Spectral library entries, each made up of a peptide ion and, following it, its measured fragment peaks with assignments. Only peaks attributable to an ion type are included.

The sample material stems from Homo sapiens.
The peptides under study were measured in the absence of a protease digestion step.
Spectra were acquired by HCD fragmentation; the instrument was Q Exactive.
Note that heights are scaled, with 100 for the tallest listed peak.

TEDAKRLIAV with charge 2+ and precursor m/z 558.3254
MZ 84.045 INT 15 "immonium E-H2O"
MZ 84.081 INT 28 "immonium K-NH3"
MZ 86.097 INT 100 "immonium L/I"
MZ 102.055 INT 20 "immonium E"
MZ 118.086 INT 7 "y1"
MZ 189.123 INT 12 "y2"
MZ 203.103 INT 29 "a2"
MZ 213.087 INT 7 "b2-H2O"
MZ 231.097 INT 28 "b2"
MZ 346.124 INT 12 "b3"
MZ 385.766 INT 9 "y7^2+"
MZ 443.282 INT 17 "y8^2+"
MZ 464.267 INT 15 "b8^2+"
MZ 499.787 INT 10 "b9^2+"
MZ 507.799 INT 8 "y9^2+"
MZ 549.317 INT 13 "precursor-H2O^2+"
MZ 549.808 INT 8 "precursor-NH3^2+"
MZ 571.394 INT 5 "y5"
MZ 699.492 INT 7 "y6"
MZ 770.530 INT 9 "y7"
MZ 885.556 INT 21 "y8"
MZ 927.530 INT 4 "b8"
Assignment confidence: 0.99

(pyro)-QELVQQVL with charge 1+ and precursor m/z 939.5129
MZ 72.082 INT 40 "immonium V"
MZ 84.045 INT 4 "a1"
MZ 86.097 INT 20 "immonium L/I"
MZ 101.071 INT 10 "immonium Q"
MZ 132.102 INT 11 "y1"
MZ 213.160 INT 4 "y2-H2O"
MZ 231.170 INT 8 "y2"
MZ 326.171 INT 6 "a3"
MZ 341.218 INT 22 "y3-H2O"
MZ 342.204 INT 4 "internal ELV"
MZ 354.166 INT 52 "b3"
MZ 356.192 INT 38 "internal VQQ"
MZ 359.228 INT 9 "y3"
MZ 425.239 INT 53 "a4"
MZ 435.224 INT 2 "b4-H2O"
MZ 453.234 INT 100 "b4"
MZ 455.262 INT 6 "internal VQQV"
MZ 469.277 INT 23 "y4-H2O"
MZ 470.261 INT 14 "y4-NH3"
MZ 487.289 INT 8 "y4"
MZ 563.284 INT 2 "b5-H2O"
MZ 569.328 INT 1 "y5-NH3"
MZ 581.293 INT 38 "b5"
MZ 586.353 INT 2 "y5"
MZ 691.341 INT 4 "b6-H2O"
MZ 692.323 INT 6 "b6-NH3"
MZ 709.351 INT 59 "b6"
MZ 790.406 INT 3 "b7-H2O"
MZ 791.392 INT 2 "b7-NH3"
MZ 808.419 INT 31 "b7"
Assignment confidence: 0.99

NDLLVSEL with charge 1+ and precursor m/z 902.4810
MZ 72.081 INT 2 "immonium V"
MZ 86.097 INT 21 "immonium L/I"
MZ 185.165 INT 1 "internal LV-CO"
MZ 187.108 INT 2 "internal VS"
MZ 213.159 INT 3 "internal LV"
MZ 217.082 INT 5 "internal SE"
MZ 227.175 INT 6 "internal LL"
MZ 229.118 INT 3 "internal DL"
MZ 230.077 INT 15 "b2"
MZ 243.134 INT 4 "y2-H2O"
MZ 261.144 INT 3 "y2"
MZ 298.139 INT 3 "internal VSE-H2O"
MZ 300.191 INT 2 "internal LVS"
MZ 315.166 INT 13 "a3"
MZ 316.150 INT 1 "internal VSE"
MZ 326.245 INT 2 "internal LLV"
MZ 330.164 INT 1 "y3-H2O"
MZ 342.202 INT 6 "internal DLL"
MZ 343.161 INT 100 "b3"
MZ 348.176 INT 5 "y3"
MZ 413.276 INT 1 "internal LLVS"
MZ 428.250 INT 4 "a4"
MZ 429.234 INT 3 "y4-H2O"
MZ 438.234 INT 2 "b4-H2O"
MZ 439.219 INT 6 "b4-NH3"
MZ 441.272 INT 3 "internal DLLV"
MZ 447.245 INT 3 "y4"
MZ 456.245 INT 64 "b4"
MZ 527.319 INT 5 "a5"
MZ 537.305 INT 2 "b5-H2O"
MZ 538.287 INT 4 "b5-NH3"
MZ 555.314 INT 16 "b5"
MZ 560.331 INT 2 "y5"
MZ 624.338 INT 2 "b6-H2O"
MZ 625.323 INT 1 "b6-NH3"
MZ 642.345 INT 3 "b6"
MZ 753.382 INT 2 "b7-H2O"
Assignment confidence: 0.99